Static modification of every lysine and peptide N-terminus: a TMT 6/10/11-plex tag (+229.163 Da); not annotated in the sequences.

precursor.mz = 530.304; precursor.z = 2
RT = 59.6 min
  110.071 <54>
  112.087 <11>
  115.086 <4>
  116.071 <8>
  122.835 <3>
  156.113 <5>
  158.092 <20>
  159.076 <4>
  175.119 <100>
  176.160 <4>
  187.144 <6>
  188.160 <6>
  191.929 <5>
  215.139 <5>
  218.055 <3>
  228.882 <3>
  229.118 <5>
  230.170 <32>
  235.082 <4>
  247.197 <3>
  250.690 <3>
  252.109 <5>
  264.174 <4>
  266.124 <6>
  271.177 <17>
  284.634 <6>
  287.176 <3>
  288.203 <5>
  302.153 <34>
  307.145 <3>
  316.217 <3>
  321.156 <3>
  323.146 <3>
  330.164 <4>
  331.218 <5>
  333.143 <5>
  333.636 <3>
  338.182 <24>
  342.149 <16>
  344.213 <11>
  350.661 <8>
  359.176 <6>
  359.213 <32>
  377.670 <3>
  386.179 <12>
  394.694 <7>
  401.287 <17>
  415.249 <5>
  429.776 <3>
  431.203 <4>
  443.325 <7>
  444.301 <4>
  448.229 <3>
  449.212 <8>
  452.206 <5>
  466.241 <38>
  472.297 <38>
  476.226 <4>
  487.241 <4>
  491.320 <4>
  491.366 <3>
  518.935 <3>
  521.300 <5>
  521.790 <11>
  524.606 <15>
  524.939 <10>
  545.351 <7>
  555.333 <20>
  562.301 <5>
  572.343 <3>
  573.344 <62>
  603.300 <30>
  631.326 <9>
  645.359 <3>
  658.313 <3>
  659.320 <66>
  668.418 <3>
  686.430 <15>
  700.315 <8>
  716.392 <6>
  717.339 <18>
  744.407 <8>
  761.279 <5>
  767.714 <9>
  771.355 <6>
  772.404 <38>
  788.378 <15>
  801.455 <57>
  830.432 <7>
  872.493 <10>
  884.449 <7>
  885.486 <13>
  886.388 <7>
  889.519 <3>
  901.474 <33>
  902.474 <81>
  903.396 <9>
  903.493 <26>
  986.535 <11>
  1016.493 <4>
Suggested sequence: NADEILR
Match confidence: 0.75
Other candidates: NADELLR (0.05)
Observed mass: 1058.593 Da
Assigned peaks (top candidate): y_1 +R = 175.119, y_2 +L = 288.203, y_3 +I = 401.287, y_5 +DE = 645.359, y_6 +A = 716.392, b_1 +N = 344.213, b_2 +A = 415.249, b_4 +DE = 659.320, b_5 +I = 772.404, b_6 +L = 885.486, y_1-NH3 = 158.092, y_2-NH3 = 271.177, a_1 = 316.217, a_4 = 631.326, a_5 = 744.407, p-H2O++ = 521.300, p-NH3++ = 521.790, imm(R-NH3) = 112.087, intact tag = 230.170
Likely interfering peptide: ELTLDANHQYR/3 at m/z 530.28, with y_2 = 338.182, y_3 = 466.241, b_2 = 472.297, b_3 = 573.344, y_4 = 603.300, b_4 = 686.430, y_5 = 717.339, y_6 = 788.378, b_5 = 801.455, b_6 = 872.493, b_7 = 986.535, y_8 = 1016.493

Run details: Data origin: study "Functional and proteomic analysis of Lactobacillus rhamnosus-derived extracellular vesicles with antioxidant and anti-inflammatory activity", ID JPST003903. Sample source (organism): Lacticaseibacillus rhamnosus. Protease for the digest: trypsin. The method of fragmentation was HCD.